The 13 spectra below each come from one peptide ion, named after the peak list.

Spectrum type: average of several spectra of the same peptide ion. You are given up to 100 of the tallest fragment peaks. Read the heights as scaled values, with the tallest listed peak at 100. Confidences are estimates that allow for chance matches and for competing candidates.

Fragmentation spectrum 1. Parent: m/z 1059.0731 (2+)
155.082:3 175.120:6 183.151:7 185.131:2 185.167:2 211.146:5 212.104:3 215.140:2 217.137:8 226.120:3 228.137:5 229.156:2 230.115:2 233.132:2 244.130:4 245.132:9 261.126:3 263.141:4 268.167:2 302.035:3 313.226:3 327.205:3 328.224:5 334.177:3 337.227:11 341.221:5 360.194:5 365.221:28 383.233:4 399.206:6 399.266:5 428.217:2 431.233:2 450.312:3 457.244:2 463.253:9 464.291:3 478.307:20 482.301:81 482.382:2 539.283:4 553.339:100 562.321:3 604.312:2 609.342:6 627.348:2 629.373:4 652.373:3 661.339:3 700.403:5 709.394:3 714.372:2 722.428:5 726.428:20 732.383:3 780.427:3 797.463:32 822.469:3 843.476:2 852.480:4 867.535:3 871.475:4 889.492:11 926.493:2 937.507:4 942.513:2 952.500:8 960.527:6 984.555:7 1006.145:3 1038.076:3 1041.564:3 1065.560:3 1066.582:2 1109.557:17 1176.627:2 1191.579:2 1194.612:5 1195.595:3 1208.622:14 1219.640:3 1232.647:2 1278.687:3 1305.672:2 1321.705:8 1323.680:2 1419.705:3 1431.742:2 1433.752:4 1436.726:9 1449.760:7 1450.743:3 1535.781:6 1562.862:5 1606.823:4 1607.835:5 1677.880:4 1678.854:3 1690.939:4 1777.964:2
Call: GVAIVAAVNQELPVFEYAAR (high)
Molecular formula: C97H153N25O28; Organism: Escherichia coli; Residues whose order the peaks leave open: G1-A3, N9-Q10, P13-A19
What each peak is: 175.12 is y1+, 228.14 is b3+, 313.23 is a4+, 341.22 is b4+, 952.50 is y8+, 1065.56 is y9+, 1176.63 is y10-H2O+, 1194.61 is y10+, 1195.60 is y10+ 13C, 1305.67 is y11-NH3+, 1419.71 is y12-NH3+, 1436.73 is y12+, 1535.78 is y13+, 1606.82 is y14+, 1607.84 is y14+ 13C, 1677.88 is y15+

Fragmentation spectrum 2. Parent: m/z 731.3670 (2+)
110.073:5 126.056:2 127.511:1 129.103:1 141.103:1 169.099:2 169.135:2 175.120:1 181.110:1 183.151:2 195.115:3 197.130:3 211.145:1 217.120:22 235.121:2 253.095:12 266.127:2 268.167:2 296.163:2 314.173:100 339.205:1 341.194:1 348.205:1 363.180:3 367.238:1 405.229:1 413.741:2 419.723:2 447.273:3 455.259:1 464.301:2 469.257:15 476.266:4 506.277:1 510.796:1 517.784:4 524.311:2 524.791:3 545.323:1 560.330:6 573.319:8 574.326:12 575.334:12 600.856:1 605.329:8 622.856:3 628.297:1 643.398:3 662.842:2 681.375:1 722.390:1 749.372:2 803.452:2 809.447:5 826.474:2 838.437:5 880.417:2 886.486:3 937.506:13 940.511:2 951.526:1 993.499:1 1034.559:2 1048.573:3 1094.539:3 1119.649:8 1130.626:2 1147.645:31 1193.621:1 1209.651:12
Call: HDPTAHAEIMALR (high)
Molecular formula: C62H100N20O19S; Organism: Escherichia coli; Residues whose order the peaks leave open: P3-T4, A7-L12
What each peak is: 110.07 is imm(H), 175.12 is y1+, 253.10 is b2+, 506.28 is y9++, 605.33 is y11++, 662.84 is y12++, 803.45 is y7+, 940.51 is y8+, 1209.65 is y11+

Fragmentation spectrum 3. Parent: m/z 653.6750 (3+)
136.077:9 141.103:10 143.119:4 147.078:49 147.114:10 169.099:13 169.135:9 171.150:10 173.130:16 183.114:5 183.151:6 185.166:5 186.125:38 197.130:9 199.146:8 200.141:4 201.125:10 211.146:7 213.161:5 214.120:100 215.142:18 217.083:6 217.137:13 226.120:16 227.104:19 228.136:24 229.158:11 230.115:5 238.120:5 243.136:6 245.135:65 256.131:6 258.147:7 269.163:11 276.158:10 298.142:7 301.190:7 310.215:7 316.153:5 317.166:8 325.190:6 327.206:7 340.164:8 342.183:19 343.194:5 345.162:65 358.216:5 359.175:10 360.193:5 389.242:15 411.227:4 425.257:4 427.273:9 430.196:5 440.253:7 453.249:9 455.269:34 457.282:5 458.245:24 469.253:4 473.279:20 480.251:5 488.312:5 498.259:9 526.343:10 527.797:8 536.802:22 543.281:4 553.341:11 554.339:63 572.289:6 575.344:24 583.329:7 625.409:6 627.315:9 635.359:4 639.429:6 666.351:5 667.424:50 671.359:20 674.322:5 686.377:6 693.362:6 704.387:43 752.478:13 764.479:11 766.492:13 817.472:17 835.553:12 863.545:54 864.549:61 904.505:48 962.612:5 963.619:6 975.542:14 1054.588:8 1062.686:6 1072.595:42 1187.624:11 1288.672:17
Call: (carb)-GLMLNVTDPASIESVLEK (very high)
Molecular formula: C84H143N21O30S; Organism: Escherichia coli; Residues whose order the peaks leave open: G1-L2
What each peak is: 147.11 is y1+, 186.13 is a2+, 214.12 is b2+, 238.12 is PAS-H2O internal, 256.13 is PAS internal, 258.15 is y2-H2O+, 276.16 is y2+, 298.14 is VTD-H2O internal, 316.15 is VTD internal, 317.17 is a3+, 327.21 is LNV internal, 345.16 is b3+, 358.22 is LML internal, 359.18 is MLN internal, 389.24 is y3+, 430.20 is NVTD internal, 458.25 is b4+, 488.31 is y4+, 498.26 is PASIE internal, 527.80 is y10-H2O++, 536.80 is y10++, 572.29 is b5+, 575.34 is y5+, 671.36 is b6+, 686.38 is y6-H2O+, 704.39 is y6+, 817.47 is y7+, 904.51 is y8+, 975.54 is y9+, 1054.59 is y10-H2O+, 1072.60 is y10+, 1187.62 is y11+, 1288.67 is y12+

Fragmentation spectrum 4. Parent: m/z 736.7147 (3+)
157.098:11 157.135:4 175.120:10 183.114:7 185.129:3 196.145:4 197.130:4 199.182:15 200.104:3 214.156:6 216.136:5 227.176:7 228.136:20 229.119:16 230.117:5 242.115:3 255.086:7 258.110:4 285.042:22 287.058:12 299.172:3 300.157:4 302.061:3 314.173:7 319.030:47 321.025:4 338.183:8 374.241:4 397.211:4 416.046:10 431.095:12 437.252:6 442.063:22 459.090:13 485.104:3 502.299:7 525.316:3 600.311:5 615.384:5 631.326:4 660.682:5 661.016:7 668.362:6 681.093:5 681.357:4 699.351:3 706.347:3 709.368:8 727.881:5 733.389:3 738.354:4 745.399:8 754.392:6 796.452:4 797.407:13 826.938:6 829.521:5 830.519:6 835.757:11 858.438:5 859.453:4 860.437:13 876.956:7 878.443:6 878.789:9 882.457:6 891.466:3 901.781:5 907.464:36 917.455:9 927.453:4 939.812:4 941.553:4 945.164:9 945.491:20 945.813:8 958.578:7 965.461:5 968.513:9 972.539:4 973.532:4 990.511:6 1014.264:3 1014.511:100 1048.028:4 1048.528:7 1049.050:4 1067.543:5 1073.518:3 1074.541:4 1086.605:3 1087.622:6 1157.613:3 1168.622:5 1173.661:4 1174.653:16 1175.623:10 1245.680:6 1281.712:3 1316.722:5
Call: LDAQQYHALTVGDKGTLSYK (high)
Molecular formula: C98H154N26O32; Organism: Escherichia coli; Residues whose order the peaks leave open: H7-A8, T10-V11, G12-D13, G15-L17, S18-K20
What each peak is: 229.12 is b2+, 300.16 is b3+, 397.21 is y3+, 660.68 is y18+++, 661.02 is y18+++ 13C, 668.36 is y6+, 745.40 is y14++, 796.45 is y7+, 826.94 is y15++, 882.46 is y16-NH3++, 927.45 is b8+, 968.51 is y9+, 990.51 is y18++, 1048.03 is y19++, 1048.53 is y19++ 13C, 1168.62 is y11+, 1281.71 is y12+

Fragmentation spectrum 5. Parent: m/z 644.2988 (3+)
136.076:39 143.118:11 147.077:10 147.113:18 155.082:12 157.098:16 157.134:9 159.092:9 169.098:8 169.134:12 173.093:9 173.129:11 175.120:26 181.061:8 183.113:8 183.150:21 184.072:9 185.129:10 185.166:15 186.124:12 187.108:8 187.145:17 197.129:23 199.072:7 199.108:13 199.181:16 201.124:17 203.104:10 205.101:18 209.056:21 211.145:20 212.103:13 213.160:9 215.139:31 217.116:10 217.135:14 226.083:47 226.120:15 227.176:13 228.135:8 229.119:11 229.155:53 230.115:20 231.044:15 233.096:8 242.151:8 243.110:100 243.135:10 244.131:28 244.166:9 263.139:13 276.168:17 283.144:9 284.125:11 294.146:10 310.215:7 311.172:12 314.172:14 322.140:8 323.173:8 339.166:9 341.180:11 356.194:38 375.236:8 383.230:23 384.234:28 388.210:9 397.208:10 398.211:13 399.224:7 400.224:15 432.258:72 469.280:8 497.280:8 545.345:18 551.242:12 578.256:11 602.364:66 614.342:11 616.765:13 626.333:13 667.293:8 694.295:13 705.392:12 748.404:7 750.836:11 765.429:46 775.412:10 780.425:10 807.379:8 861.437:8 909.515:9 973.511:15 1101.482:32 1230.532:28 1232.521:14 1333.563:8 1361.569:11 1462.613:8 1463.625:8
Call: NQILTMGC(gsh)YGIGVTR (very high)
Molecular formula: C79H131N23O27S3; Organism: Escherichia coli; Residues whose order the peaks leave open: N1-Q2, G7-C8
What each peak is: 136.08 is imm(Y), 175.12 is y1+, 226.08 is b2-NH3+, 228.14 is GIG internal, 243.11 is b2+, 276.17 is y2+, 339.17 is b3-NH3+, 356.19 is b3+, 375.24 is y3+, 432.26 is y4+, 469.28 is b4+, 545.35 is y5+, 578.26 is y8-H2O++, 602.36 is y6+, 748.40 is y7-NH3+, 765.43 is y7+, 1230.53 is y9+, 1361.57 is y10+, 1462.61 is y11+, 1463.63 is y11+ 13C

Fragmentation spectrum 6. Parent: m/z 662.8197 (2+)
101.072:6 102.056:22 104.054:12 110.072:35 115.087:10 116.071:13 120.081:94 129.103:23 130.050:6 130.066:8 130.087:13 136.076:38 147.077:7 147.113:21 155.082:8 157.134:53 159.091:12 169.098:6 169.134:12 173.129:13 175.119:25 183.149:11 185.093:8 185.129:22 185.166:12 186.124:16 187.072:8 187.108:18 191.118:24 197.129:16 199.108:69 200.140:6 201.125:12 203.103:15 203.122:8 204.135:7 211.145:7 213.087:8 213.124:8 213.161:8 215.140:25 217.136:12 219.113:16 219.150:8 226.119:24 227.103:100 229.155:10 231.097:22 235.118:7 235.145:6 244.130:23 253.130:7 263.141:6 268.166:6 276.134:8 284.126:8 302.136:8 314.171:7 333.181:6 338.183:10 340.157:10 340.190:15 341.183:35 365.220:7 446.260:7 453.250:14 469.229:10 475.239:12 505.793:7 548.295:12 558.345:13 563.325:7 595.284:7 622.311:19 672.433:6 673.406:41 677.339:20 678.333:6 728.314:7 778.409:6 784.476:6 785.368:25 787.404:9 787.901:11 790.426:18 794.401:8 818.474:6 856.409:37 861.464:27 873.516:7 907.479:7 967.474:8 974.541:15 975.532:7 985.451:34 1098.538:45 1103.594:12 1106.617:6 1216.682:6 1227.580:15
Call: PELEAYFHYR (very high)
Molecular formula: C63H85N15O17; Organism: Escherichia coli; Residues whose order the peaks leave open: none
What each peak is: 102.06 is imm(E), 110.07 is imm(H), 120.08 is imm(F), 136.08 is imm(Y), 175.12 is y1+, 199.11 is a2+, 227.10 is b2+, 314.17 is LEA internal, 338.18 is y2+, 340.19 is b3+, 469.23 is b4+, 475.24 is y3+, 622.31 is y4+, 785.37 is y5+, 856.41 is y6+, 985.45 is y7+, 1098.54 is y8+, 1227.58 is y9+

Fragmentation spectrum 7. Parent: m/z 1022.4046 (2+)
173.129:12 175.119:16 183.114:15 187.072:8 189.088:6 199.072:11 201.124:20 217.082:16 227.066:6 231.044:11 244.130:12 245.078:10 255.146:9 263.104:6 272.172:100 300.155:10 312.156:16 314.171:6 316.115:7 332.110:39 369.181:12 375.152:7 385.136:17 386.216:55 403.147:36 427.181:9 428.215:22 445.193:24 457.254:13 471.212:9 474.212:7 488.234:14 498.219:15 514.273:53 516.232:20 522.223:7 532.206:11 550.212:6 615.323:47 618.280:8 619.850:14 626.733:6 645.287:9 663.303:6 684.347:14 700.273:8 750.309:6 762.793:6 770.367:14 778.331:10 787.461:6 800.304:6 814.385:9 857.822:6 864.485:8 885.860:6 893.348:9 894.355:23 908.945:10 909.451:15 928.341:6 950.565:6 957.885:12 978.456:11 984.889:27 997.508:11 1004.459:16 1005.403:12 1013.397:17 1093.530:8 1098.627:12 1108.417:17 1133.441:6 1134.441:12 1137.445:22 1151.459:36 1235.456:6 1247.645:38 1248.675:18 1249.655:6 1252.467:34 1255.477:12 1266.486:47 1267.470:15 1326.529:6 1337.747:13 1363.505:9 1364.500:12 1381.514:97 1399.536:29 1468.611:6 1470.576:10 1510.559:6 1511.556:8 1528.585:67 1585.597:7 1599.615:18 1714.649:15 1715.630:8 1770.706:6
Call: LSEDAFDDQC(gsh)TGANPR (very high)
Molecular formula: C80H122N24O35S2; Organism: Escherichia coli; Residues whose order the peaks leave open: L1-S2, Q9-C10
What each peak is: 173.13 is a2+, 175.12 is y1+, 183.11 is b2-H2O+, 187.07 is DA internal, 189.09 is SE-CO internal, 199.07 is SE-H2O internal, 201.12 is b2+, 217.08 is SE internal, 227.07 is ED-H2O internal, 245.08 is ED internal, 255.15 is y2-NH3+, 263.10 is FD internal, 272.17 is y2+, 312.16 is b3-H2O+, 316.12 is EDA internal, 332.11 is SED internal, 386.22 is y3+, 403.15 is SEDA internal, 427.18 is b4-H2O+, 445.19 is b4+, 457.25 is y4+, 488.23 is a5+, 498.22 is b5-H2O+, 514.27 is y5+, 516.23 is b5+, 615.32 is y6+, 645.29 is b6-H2O+, 663.30 is b6+, 778.33 is b7+, 800.30 is y12++, 857.82 is y13++, 893.35 is b8+, 1013.40 is precursor-H2O++, 1133.44 is y8-H2O+, 1134.44 is y8-NH3+, 1151.46 is y8+, 1266.49 is y9+, 1267.47 is y9+ 13C, 1363.51 is y10-H2O+, 1364.50 is y10-NH3+, 1381.51 is y10+, 1510.56 is y11-H2O+, 1511.56 is y11-NH3+, 1528.59 is y11+, 1599.62 is y12+, 1714.65 is y13+, 1715.63 is y13+ 13C

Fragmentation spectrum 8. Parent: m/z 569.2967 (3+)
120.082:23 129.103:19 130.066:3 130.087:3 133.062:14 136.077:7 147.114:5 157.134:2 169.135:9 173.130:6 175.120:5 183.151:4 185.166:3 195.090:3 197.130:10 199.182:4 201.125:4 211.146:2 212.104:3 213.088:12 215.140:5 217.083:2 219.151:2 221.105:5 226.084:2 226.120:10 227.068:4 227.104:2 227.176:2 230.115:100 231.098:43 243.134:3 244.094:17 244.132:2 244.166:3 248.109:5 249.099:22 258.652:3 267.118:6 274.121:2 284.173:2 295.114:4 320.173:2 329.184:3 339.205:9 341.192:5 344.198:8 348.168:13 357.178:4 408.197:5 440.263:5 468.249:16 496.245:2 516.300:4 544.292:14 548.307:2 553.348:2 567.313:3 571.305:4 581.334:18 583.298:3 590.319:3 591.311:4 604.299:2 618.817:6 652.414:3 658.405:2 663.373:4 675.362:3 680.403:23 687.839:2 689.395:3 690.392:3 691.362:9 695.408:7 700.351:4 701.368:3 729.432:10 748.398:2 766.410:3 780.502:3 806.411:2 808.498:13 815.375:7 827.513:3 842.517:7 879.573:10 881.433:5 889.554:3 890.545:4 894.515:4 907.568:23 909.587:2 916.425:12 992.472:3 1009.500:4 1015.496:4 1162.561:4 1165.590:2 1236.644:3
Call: DQLIAGVQDAFADKSK (high)
Molecular formula: C74H120N20O26; Organism: Escherichia coli; Residues whose order the peaks leave open: D1-Q2, G6-V7, A10-F11, A12-S15
What each peak is: 120.08 is imm(F), 129.10 is y1-H2O+, 130.09 is y1-NH3+, 147.11 is y1+, 226.08 is b2-H2O+, 227.07 is b2-NH3+, 244.09 is b2+, 329.18 is a3+, 357.18 is b3+, 496.25 is y9-H2O++, 548.31 is y5+, 583.30 is y11++, 618.82 is y12++, 675.36 is y13++, 748.40 is y7-H2O+, 766.41 is y7+, 881.43 is y8+, 992.47 is y9-NH3+, 1009.50 is y9+, 1165.59 is y11+

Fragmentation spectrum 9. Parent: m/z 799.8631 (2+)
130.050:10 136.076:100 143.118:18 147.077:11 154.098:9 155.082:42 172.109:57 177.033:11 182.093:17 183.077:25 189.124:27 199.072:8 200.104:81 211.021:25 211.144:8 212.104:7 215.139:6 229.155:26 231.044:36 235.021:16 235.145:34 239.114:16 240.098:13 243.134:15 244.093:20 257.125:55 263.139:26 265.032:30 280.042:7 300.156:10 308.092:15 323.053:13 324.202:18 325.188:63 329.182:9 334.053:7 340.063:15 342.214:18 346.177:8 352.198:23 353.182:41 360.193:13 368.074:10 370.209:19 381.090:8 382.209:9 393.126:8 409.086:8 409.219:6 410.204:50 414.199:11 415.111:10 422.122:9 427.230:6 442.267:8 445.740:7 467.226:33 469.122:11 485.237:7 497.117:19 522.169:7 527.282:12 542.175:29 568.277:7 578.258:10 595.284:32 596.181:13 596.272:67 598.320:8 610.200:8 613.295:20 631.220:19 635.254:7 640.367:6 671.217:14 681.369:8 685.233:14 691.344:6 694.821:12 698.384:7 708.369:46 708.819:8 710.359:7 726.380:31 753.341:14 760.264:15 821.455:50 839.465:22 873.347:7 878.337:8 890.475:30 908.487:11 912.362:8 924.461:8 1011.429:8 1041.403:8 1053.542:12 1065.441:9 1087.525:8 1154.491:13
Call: QAGLGGEIIC(gsh)YVA (very high)
Molecular formula: C67H107N17O24S2; Organism: Escherichia coli; Residues whose order the peaks leave open: Q1-A2, G6-E7, C10-Y11, V12-A13
What each peak is: 136.08 is imm(Y), 172.11 is a2+, 182.09 is b2-H2O+, 183.08 is b2-NH3+, 189.12 is y2+, 200.10 is b2+, 215.14 is EI-CO internal, 235.15 is YV-CO internal, 239.11 is b3-H2O+, 240.10 is b3-NH3+, 243.13 is EI internal, 244.09 is GGE internal, 257.13 is b3+, 263.14 is YV internal, 300.16 is GEI internal, 342.21 is a4+, 353.18 is b4-NH3+, 370.21 is b4+, 409.22 is b5-H2O+, 410.20 is b5-NH3+, 427.23 is b5+, 467.23 is b6-NH3+, 522.17 is IC(gsh) internal, 595.28 is b7-H2O+, 596.27 is b7-NH3+, 613.30 is b7+, 635.25 is IIC(gsh) internal, 671.22 is C(gsh)YV internal, 685.23 is IC(gsh)Y internal, 698.38 is a8+, 708.37 is b8-H2O+, 726.38 is b8+, 760.26 is y4+, 821.46 is b9-H2O+, 839.47 is b9+, 873.35 is y5+, 1154.49 is y8-H2O+

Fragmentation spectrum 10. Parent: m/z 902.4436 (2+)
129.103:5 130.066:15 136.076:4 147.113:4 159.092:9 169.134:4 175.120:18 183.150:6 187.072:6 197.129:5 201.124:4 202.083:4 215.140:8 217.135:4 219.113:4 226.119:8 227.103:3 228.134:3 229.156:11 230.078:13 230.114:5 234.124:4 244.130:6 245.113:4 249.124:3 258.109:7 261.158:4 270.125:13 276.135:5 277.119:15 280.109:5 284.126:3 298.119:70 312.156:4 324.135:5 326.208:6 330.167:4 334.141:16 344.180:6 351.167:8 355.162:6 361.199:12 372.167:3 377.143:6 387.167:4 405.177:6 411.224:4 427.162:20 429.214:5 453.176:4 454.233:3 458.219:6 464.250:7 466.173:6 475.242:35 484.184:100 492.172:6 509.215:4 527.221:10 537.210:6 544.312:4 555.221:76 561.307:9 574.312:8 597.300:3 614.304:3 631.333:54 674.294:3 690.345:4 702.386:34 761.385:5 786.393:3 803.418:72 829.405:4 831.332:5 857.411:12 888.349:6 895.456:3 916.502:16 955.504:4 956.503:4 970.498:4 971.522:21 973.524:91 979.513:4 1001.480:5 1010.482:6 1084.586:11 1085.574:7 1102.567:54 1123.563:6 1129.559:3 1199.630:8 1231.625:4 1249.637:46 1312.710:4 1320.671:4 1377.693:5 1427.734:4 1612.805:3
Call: NDFDLDLPIAEWLDK (high)
Molecular formula: C83H122N18O27; Organism: Escherichia coli; Residues whose order the peaks leave open: N1-D2, P8-I9, W12-D14
What each peak is: 129.10 is y1-H2O+, 147.11 is y1+, 159.09 is imm(W), 202.08 is a2+, 230.08 is b2+, 244.13 is y2-H2O+, 245.11 is y2-NH3+, 377.14 is b3+, 429.21 is y7-NH3++, 492.17 is b4+, 561.31 is y4+, 690.35 is y5+, 761.39 is y6+, 971.52 is y8+, 1084.59 is y9+, 1085.57 is y9+ 13C, 1199.63 is y10+, 1312.71 is y11+, 1427.73 is y12+

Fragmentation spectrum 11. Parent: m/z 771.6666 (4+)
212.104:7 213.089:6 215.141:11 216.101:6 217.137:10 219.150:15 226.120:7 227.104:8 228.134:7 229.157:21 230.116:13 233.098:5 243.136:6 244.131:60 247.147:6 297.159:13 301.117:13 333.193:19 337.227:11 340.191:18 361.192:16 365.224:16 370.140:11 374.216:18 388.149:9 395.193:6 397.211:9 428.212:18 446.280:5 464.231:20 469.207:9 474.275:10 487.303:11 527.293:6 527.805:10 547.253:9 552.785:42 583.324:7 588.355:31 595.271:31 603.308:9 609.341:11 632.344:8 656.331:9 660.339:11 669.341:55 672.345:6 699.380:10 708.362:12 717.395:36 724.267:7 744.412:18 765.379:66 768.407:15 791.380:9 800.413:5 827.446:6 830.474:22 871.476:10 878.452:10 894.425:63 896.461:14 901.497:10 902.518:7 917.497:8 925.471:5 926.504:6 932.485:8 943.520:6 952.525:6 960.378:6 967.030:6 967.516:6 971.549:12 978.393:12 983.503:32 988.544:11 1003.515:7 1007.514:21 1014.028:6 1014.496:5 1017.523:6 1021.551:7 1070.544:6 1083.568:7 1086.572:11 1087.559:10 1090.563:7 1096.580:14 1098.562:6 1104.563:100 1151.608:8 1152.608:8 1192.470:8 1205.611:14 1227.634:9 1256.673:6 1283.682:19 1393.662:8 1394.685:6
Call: FVNILMVDGKKSTAESIVYSALETLAQR (very high)
Molecular formula: C137H227N35O43S; Organism: Escherichia coli; Residues whose order the peaks leave open: F1-V2, L5-D8, G9-I17, A26-R28
What each peak is: 219.15 is a2+, 247.15 is b2+, 333.19 is a3+, 361.19 is b3+, 374.22 is y3+, 446.28 is a4+, 474.28 is b4+, 487.30 is y4+, 588.36 is y5+, 699.38 is b19+++, 717.40 is y6+, 744.41 is b14-NH3++, 830.47 is y7+, 901.50 is y8+, 917.50 is b17++, 932.49 is b8+, 967.03 is b18++, 967.52 is b18++ 13C, 988.54 is y9+, 1083.57 is b20-NH3++, 1151.61 is y10+, 1152.61 is y10+ 13C

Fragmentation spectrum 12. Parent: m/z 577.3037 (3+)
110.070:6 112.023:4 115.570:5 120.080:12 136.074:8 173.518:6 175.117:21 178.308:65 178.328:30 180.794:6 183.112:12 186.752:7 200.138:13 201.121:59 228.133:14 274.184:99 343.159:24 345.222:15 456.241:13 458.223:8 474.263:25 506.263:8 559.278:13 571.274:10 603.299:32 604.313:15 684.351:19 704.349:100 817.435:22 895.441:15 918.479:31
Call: NLN(deam)LDLQTLTEEAVR (high); else N(deam)LNLDLQTLTEEAVR (very low)
Localization is not certain.
Molecular formula: C73H124N20O28; Organism: Escherichia coli; Residues whose order the peaks leave open: N1-L2
What each peak is under the best match: 175.12 is y1+, 200.14 is a2+, 228.13 is b2+, 274.18 is y2+, 343.16 is b3+, 345.22 is y3+, 456.24 is b4+, 458.22 is DLQT internal, 474.26 is y4+, 571.27 is b5+, 603.30 is y5+, 604.31 is y5+ 13C, 684.35 is b6+, 704.35 is y6+, 817.44 is y7+, 895.44 is b8-H2O+, 918.48 is y8+

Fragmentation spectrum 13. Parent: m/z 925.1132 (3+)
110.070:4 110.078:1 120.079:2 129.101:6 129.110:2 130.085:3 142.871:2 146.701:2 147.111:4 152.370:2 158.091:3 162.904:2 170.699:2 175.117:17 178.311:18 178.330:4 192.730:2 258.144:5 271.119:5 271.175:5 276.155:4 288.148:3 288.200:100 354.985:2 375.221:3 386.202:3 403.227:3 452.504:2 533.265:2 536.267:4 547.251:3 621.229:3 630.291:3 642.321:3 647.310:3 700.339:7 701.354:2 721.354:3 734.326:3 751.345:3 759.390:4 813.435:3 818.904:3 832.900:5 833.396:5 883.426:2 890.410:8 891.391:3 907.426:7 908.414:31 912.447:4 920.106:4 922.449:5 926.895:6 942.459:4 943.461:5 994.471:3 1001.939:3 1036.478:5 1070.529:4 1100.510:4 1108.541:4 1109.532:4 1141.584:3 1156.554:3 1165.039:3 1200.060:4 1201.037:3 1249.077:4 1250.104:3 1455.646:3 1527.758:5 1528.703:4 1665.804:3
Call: MRPSLDIEQ(deam)VATGEHWYGQQAVEK (very high)
Molecular formula: C121H185N33O40S; Organism: Escherichia coli; Residues whose order the peaks leave open: M1-R2, P3-D6, V10-E14, Q20-A21
What each peak is: 110.07 is imm(H), 129.10 is y1-H2O+, 129.11 is imm(R), 130.09 is y1-NH3+, 147.11 is y1+, 258.14 is y2-H2O+, 271.12 is b2-NH3+, 276.16 is y2+, 288.15 is b2+, 375.22 is y3+, 536.27 is b9++, 700.34 is b6+, 701.35 is b6+ 13C, 759.39 is y7+, 813.44 is b7+, 833.40 is b15++, 907.43 is y16-H2O++, 922.45 is y8+, 942.46 is b8+, 1036.48 is b18++, 1100.51 is b19++, 1108.54 is y9+, 1109.53 is y9+ 13C, 1200.06 is b21++, 1528.70 is b14+, 1665.80 is b15+

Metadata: The sample analysed here came from Escherichia coli. The method of fragmentation was HCD.